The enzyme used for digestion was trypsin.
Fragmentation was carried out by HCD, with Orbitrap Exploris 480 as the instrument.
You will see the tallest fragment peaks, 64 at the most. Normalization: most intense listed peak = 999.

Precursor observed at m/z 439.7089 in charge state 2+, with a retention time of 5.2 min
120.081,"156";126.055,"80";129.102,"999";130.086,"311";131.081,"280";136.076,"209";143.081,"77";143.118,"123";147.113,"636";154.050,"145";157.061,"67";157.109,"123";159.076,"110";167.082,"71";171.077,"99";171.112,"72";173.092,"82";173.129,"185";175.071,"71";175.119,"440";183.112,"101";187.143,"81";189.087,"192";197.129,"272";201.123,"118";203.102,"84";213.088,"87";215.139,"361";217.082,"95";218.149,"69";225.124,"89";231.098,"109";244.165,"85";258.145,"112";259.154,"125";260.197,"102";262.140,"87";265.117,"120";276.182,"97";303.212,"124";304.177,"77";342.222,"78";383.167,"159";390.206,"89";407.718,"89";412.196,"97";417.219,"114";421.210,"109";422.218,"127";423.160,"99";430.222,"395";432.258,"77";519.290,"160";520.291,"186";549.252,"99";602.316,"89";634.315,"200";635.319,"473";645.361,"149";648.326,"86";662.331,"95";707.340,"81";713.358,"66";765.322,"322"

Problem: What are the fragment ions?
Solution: y1-H2O (129.10) | y1 (147.11) | y7 (765.32) | y1-NH3 (130.09) | a2 (173.13) | y7^2+ (383.17) | b2 (201.12) | b2-H2O (183.11) | y5 (549.25) | y2 (262.14)

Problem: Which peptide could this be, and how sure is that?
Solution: ISESEADK
Assignment confidence: confident

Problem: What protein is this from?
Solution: 2-hydroxyacyl-CoA lyase (HACL, Q9LF46), residues 177 to 184; the same sequence is also encoded elsewhere (other genes: 2).

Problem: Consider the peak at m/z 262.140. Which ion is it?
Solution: The peak at m/z 262.140 is the ion y2, which here means the last 2 residues (DK), charge 1+.